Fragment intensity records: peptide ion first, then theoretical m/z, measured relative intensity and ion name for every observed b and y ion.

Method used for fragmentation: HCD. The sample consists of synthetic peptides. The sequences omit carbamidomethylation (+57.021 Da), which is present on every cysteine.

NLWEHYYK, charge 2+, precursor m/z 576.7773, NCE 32
147.113 240 y1
228.134 250 b2
310.176 180 y2
414.214 90 b3
463.214 110 y6++
473.239 220 y3
519.756 180 y7++
543.256 20 b4
610.298 350 y4
680.315 60 b5
739.341 440 y5
843.378 70 b6
925.420 999 y6
1006.442 20 b7
1038.504 50 y7

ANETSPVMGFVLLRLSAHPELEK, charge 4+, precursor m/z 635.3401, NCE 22
186.087 285 b2
315.130 166 b3
416.178 71 b4
503.210 48 b5
570.330 24 y15+++
614.010 48 y16+++
615.335 24 y5
679.384 999 y18+++
703.412 24 y12++
708.394 856 y19+++
742.077 476 y20+++
785.091 357 y21+++
854.991 71 y15++
920.511 71 y16++
1018.572 71 y18++

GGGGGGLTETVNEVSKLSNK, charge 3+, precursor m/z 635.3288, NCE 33
115.050 340 b2
147.113 130 y1
172.072 270 b3
229.093 300 b4
261.156 170 y2
286.115 160 b5
338.703 40 y6++
343.136 60 b6
348.188 330 y3
388.237 20 y7++
452.759 40 y8++
456.220 50 b7
461.272 240 y4
509.780 160 y9++
559.314 140 y10++
589.367 120 y5
609.838 450 y11++
674.359 360 y12++
676.399 569 y6
724.883 999 y13++
775.467 350 y7
781.425 170 y14++
787.358 40 b10
809.936 240 y15++
838.447 250 y16++
866.957 130 y17++
895.468 130 y18++
904.510 260 y8
1018.553 639 y9
1117.621 190 y10
1218.669 200 y11
1347.711 60 y12
1448.759 40 y13

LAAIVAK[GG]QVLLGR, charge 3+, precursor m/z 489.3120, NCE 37
175.119 140 y1
185.128 999 b2
232.140 360 y2
256.166 539 b3
345.224 470 y3
369.250 60 b4
458.309 769 y4
464.290 130 y7++
468.318 20 b5
499.809 90 y8++
539.355 10 b6
549.343 50 y9++
557.377 609 y5
685.436 749 y6
927.573 270 y7
998.611 509 y8
1097.679 220 y9
1210.763 10 y10

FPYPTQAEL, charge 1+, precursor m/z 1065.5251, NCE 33
245.128 559 b2
261.145 30 y2
408.192 330 b3
460.240 130 y4
505.245 150 b4
561.288 150 y5
606.292 100 b5
658.341 999 y6
734.351 130 b6
805.388 120 b7
821.404 170 y7
918.457 140 y8
934.430 110 b8

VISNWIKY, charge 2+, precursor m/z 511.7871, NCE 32
182.081 430 y1
213.160 300 b2
310.176 769 y2
423.260 190 y3
600.314 50 b5
609.340 100 y4
723.382 80 y5
810.414 999 y6
923.499 200 y7

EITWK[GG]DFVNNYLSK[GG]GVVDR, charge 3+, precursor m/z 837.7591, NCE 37
175.119 440 y1
243.134 150 b2
290.146 110 y2
344.182 90 b3
389.214 190 y3
394.225 20 y6++
488.283 70 y4
545.304 669 y5
787.442 270 y6
874.474 999 y7
887.426 30 b6
987.558 599 y8
1150.621 190 y9
1264.664 140 y10
1378.707 160 y11
1477.776 70 y12
1624.844 40 y13
1739.871 30 y14

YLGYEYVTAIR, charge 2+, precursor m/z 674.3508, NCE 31
175.119 80 y1
277.155 290 b2
288.203 20 y2
334.176 210 b3
359.240 50 y3
460.288 160 y4
497.239 10 b4
559.356 150 y5
626.282 20 b5
722.420 320 y6
851.462 370 y7
1014.525 120 y8
1071.547 999 y9
1184.631 70 y10

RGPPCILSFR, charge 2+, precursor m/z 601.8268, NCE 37
175.119 999 y1
214.130 190 b2
284.637 110 b5++
311.183 30 b3
322.187 120 y2
341.179 60 b6++
397.721 30 b7++
408.235 30 b4
409.219 110 y3
441.237 60 b8++
446.739 150 y7++
495.266 420 y8++
522.303 130 y4
568.266 400 b5
635.388 100 y5
681.350 470 b6
794.434 300 b7
795.418 220 y6
881.466 300 b8
892.471 529 y7
989.524 699 y8
1028.535 180 b9
1046.545 769 y9

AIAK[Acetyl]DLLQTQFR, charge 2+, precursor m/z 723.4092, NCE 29
175.119 70 y1
185.128 300 b2
256.166 80 b3
322.187 120 y2
426.271 90 b4
450.246 120 y3
541.298 130 b5
551.294 390 y4
595.830 110 y9++
631.349 90 y10++
654.382 120 b6
679.352 539 y5
687.891 10 y11++
767.466 60 b7
792.436 539 y6
895.525 20 b8
905.520 360 y7
1020.547 999 y8
1190.653 250 y9
1261.690 400 y10

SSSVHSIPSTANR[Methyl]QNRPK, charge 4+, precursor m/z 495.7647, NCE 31
175.071 70 b2
293.135 30 b6++
428.237 300 y11+++
463.768 10 y7++
498.231 40 b5
499.286 40 y8++
540.629 220 y14+++
549.810 180 y9++
573.652 10 y15+++
585.263 80 b6
593.326 360 y10++
602.662 120 y16+++
631.673 140 y17+++
641.852 999 y11++
741.910 190 y13++
810.440 50 y14++

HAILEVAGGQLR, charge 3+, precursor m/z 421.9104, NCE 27
175.119 40 y1
209.103 90 b2
265.656 20 y5++
282.661 30 b5++
288.203 40 y2
301.174 90 y6++
322.187 110 b3
332.195 30 b6++
350.709 10 y7++
367.713 10 b7++
416.262 30 y3
435.271 160 b4
473.283 180 y4
530.305 999 y5
564.314 699 b5
601.342 529 y6
663.382 340 b6
700.410 50 y7
734.420 10 b7